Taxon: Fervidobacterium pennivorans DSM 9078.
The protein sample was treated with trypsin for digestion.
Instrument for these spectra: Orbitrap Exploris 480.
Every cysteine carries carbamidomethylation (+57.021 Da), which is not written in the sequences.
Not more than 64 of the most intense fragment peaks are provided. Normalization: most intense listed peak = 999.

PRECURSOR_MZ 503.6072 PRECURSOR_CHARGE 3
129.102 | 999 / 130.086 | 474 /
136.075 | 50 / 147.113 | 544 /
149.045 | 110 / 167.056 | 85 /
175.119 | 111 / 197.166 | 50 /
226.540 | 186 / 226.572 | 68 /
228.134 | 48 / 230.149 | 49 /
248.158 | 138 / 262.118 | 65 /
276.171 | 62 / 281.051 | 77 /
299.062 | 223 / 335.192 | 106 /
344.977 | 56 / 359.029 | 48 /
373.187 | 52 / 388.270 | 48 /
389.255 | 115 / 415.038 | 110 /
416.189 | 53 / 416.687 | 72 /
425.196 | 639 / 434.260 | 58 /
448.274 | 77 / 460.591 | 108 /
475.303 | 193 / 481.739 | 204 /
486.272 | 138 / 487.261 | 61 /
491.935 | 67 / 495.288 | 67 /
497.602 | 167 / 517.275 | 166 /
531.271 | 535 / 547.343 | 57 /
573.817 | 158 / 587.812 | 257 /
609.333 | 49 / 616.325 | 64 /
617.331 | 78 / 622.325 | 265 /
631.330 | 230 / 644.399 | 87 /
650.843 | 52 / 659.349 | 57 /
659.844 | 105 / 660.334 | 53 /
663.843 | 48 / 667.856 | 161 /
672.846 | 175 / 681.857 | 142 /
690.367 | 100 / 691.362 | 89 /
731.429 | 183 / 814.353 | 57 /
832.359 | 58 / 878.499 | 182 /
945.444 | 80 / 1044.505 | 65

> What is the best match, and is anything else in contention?
EYRREDLVISTK
Assignment confidence: firm, 99%

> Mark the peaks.
129.102 [y_1-H2O]; 425.196 [b_6^2]; 147.113 [y_1]; 531.271 [b_8^2]; 130.086 [y_1-NH3]; 622.325 [b_10-H2O^2]; 587.812 [b_9^2]; 631.330 [b_10^2]; 481.739 [b_7^2]; 672.846 [b_11-H2O^2]; 497.602 [p-H2O^3]; 681.857 [b_11^2]; 248.158 [y_2]; 460.591 [y_11^3]; 335.192 [y_3]; 945.444 [b_7-NH3]; 448.274 [y_4]; 416.687 [b_6-NH3^2]; 1044.505 [b_8-NH3]; 832.359 [b_6-NH3]; 547.343 [y_5]; 416.189 [b_6-H2O^2]; 136.075 [Imm-Y]; 230.149 [y_2-H2O]